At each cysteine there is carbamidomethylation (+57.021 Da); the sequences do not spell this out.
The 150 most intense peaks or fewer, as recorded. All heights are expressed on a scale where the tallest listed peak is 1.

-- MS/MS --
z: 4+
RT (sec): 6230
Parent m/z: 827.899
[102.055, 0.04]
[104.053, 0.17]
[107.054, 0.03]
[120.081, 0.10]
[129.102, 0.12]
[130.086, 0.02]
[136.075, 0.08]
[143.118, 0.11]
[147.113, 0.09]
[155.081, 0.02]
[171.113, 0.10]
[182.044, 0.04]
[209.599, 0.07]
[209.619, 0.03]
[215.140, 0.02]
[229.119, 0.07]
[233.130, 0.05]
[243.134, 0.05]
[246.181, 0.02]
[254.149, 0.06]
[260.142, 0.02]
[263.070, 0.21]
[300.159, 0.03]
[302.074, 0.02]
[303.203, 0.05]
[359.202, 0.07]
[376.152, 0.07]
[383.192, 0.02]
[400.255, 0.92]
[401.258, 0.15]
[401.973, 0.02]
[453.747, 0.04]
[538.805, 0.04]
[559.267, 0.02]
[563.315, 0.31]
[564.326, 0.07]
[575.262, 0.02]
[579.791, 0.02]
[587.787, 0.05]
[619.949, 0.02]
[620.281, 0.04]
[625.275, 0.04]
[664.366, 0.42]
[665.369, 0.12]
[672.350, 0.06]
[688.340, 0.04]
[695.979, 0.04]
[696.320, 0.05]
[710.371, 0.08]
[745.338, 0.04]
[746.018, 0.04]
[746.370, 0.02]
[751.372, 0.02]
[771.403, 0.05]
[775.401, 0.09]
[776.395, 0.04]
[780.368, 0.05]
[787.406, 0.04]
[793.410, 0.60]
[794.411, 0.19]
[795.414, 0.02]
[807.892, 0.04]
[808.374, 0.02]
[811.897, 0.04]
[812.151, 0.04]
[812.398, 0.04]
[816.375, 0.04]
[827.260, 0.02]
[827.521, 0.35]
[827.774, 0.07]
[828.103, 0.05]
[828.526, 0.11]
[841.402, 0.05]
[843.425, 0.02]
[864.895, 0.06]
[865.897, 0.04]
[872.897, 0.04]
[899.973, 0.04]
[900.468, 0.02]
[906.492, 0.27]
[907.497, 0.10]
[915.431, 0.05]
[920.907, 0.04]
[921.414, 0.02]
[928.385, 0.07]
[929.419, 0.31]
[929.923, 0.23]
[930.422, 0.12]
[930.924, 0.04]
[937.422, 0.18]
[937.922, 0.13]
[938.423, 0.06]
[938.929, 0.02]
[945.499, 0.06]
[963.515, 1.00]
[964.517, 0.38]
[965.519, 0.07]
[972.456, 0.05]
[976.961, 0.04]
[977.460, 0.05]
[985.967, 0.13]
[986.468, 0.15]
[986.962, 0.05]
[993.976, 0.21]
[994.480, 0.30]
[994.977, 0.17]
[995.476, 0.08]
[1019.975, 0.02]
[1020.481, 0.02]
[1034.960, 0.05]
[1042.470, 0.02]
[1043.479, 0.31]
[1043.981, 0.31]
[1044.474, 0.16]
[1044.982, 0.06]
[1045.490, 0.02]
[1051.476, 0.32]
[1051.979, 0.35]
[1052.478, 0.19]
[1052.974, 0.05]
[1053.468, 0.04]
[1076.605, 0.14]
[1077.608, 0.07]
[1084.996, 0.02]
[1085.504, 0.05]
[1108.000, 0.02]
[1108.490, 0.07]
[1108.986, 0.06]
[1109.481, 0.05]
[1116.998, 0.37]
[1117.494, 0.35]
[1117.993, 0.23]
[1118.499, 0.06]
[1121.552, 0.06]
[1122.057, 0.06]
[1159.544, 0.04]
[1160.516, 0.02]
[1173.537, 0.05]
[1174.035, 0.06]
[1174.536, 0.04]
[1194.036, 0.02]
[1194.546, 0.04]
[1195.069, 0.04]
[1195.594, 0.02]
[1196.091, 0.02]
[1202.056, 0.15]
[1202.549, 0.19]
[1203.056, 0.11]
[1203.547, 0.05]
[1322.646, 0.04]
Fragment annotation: immonium E at 102.055 | immonium M at 104.053 | immonium F at 120.081 | y_1-H2O at 129.102 | y_1-NH3 at 130.086 | immonium Y at 136.075 | int IG-CO at 143.118 | y_1 at 147.113 | int PG at 155.081 | int IG at 171.113 | int EI-CO at 215.140 | int ID at 229.119 | int EI at 243.134 | y_2 at 246.181 | int PGV at 254.149 | y_3 at 303.203 | y_4 at 400.255 | y_4 iso1 at 401.258 | y_8 2+ at 453.747 | y_10 2+ at 538.805 | y_5 at 563.315 | b_5 at 575.262 | b_10 2+ at 587.787 | b_16 3+ at 625.275 | y_6 at 664.366 | y_6 iso1 at 665.369 | b_6 at 688.340 | y_7-H2O at 775.401 | y_7-NH3 at 776.395 | b_7 at 787.406 | y_7 at 793.410 | y_7 iso1 at 794.411 | y_7 iso2 at 795.414 | prec-CH4SO 4+ at 811.897 | prec-CH4SO 4+ iso1 at 812.151 | prec-CH4SO 4+ iso2 at 812.398 | y_22 3+ at 841.402 | b_15 2+ at 872.897 | y_8 at 906.492 | y_8 iso1 at 907.497 | b_8-H2O at 929.419 | b_8-H2O iso1 at 930.422 | b_16 2+ at 937.422 | b_16 2+ iso1 at 937.922 | b_16 2+ iso2 at 938.423 | b_16 2+ iso3 at 938.929 | y_9-H2O at 945.499 | y_9 at 963.515 | y_9 iso1 at 964.517 | y_9 iso2 at 965.519 | b_17 2+ at 993.976 | b_17 2+ iso1 at 994.480 | b_17 2+ iso2 at 994.977 | b_17 2+ iso3 at 995.476 | b_18-H2O 2+ at 1042.470 | b_9-H2O at 1043.479 | b_9-H2O iso1 at 1044.474 | b_18 2+ at 1051.476 | b_18 2+ iso1 at 1051.979 | b_18 2+ iso2 at 1052.478 | b_18 2+ iso3 at 1052.974 | y_10 at 1076.605 | y_10 iso1 at 1077.608 | b_19-H2O 2+ at 1108.000 | b_19-NH3 2+ at 1108.490 | b_19-NH3 2+ iso1 at 1108.986 | b_19-NH3 2+ iso2 at 1109.481 | b_19 2+ at 1116.998 | b_19 2+ iso1 at 1117.494 | b_19 2+ iso2 at 1117.993 | b_19 2+ iso3 at 1118.499 | b_20 2+ at 1173.537 | b_20 2+ iso1 at 1174.035 | b_20 2+ iso2 at 1174.536 | b_21 2+ at 1202.056 | b_21 2+ iso1 at 1202.549 | b_21 2+ iso2 at 1203.056 | y_12 at 1322.646
Sequence: M[+15.9949]KNNAIVCNIGHFDNEIDMLGLETYPGVK
Estimated confidence: likely
Other candidates: MKNNAIVCNIGHFDNEIDM[+15.9949]LGLETYPGVK (long shot)
Too few site-determining ions to place the modification firmly.

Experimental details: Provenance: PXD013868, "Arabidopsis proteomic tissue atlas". This one is from Arabidopsis thaliana. Sample details: strain: Columbia-0; genotype: wild type. Protein digestion was performed with trypsin. The peptide ions were fragmented by HCD; the mass spectrometer was Q Exactive HF.